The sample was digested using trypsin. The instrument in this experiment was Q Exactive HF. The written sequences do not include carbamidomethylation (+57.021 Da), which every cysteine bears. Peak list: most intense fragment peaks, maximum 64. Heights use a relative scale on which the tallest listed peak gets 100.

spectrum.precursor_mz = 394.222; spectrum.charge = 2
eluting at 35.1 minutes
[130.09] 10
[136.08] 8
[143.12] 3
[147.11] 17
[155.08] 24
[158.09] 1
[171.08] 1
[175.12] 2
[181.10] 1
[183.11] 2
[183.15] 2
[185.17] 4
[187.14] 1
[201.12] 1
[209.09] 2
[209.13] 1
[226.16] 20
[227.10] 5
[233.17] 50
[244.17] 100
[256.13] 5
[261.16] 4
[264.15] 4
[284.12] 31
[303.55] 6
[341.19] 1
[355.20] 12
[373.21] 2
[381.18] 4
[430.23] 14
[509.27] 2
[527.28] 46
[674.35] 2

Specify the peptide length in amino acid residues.
The peptide has 7 residues.

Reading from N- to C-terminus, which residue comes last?
Lysine, i.e. K.

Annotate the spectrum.
y1+ +K (147.11), y2+ +P (244.17), y3+ +E (373.21), y4+ +G (430.23), y5+ +P (527.28), y5++ (264.15), y6+ +F (674.35), b2+ +LF (261.16), y1-NH3+ (130.09), y2-H2O+ (226.16), y3-H2O+ (355.20), y5-H2O+ (509.27), a2+ (233.17), internal PG (155.08), internal EP-H2O (209.09), internal EP (227.10), internal PGE (284.12), internal PGEP (381.18)

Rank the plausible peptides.
LFPGEPK, 99%

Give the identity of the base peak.
The peak at m/z 244.17 comes from y2+, that is, the last 2 residues (PK), charge 1+.